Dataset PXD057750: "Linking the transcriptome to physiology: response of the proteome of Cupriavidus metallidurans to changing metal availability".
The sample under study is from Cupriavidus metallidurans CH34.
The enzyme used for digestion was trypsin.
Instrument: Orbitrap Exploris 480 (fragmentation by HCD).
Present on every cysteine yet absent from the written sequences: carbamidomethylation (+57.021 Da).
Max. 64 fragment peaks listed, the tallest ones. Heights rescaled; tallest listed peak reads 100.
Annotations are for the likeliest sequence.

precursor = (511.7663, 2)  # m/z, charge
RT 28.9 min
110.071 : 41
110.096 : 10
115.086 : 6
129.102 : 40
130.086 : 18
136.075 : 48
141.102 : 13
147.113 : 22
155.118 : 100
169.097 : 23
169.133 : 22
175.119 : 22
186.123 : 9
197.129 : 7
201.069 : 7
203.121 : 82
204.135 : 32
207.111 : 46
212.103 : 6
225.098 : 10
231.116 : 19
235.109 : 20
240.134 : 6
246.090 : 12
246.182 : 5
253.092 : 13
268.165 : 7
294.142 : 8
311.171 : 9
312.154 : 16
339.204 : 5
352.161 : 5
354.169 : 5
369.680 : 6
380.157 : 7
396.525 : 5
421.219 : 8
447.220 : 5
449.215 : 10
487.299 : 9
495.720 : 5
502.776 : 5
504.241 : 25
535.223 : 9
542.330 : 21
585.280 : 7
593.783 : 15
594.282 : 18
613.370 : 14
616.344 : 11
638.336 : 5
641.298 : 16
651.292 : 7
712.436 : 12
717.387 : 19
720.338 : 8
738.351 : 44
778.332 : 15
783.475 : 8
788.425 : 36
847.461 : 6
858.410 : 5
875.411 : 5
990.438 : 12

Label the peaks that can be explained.
175.119 y(1), 487.299 y(4), 616.344 y(5), 717.387 y(6), 788.425 y(7), 235.109 b(2), 207.111 a(2), 136.075 Y immonium

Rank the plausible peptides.
AYATEQIAR [0.99]

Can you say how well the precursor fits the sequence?
The mass error is -1.2 ppm, as the calculated m/z is 511.7669.

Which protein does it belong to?
Isoleucine--tRNA ligase (ileS, Q1LJB8), residues 133 to 141.

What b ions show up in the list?
b2.

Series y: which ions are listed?
y1, y4, y5, y6 and y7.